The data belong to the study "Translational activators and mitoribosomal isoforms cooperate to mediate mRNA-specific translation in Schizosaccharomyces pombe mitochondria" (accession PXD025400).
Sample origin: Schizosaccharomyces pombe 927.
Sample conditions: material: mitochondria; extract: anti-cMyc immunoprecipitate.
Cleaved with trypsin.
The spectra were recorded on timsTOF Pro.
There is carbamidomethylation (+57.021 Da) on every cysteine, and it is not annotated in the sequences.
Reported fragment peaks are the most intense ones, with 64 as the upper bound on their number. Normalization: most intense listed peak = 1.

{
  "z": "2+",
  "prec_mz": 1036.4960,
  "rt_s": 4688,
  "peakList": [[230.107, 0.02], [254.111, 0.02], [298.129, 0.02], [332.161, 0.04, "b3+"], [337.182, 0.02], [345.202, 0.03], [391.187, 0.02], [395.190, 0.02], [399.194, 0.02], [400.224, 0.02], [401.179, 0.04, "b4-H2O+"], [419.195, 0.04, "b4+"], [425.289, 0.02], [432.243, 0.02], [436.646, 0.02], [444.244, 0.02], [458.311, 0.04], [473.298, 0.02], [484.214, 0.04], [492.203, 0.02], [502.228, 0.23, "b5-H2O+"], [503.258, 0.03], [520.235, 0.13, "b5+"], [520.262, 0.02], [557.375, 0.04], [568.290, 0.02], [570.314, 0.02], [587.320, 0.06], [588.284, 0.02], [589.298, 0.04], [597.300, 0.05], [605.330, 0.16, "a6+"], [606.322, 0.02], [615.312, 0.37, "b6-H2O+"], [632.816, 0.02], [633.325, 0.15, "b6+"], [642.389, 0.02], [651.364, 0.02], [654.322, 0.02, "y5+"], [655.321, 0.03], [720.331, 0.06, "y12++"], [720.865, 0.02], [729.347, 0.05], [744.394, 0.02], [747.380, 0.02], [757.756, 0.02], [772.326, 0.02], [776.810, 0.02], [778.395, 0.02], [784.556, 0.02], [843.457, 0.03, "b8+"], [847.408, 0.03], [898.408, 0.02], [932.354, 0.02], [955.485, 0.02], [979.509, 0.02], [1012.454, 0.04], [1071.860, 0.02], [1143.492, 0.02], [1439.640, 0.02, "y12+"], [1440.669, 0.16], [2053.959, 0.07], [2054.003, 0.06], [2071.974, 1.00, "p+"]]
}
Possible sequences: {"SPFSTIPLSMNQDSYQTR": "90%"}
Modified residues: none | Formula: C89H138N24O31S | Theoretical neutral mass: 2070.9681 Da | Precursor error: +4.5 ppm | Bonds covered: 6 of 17 | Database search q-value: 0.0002 | Neutral mass: 2070.977 Da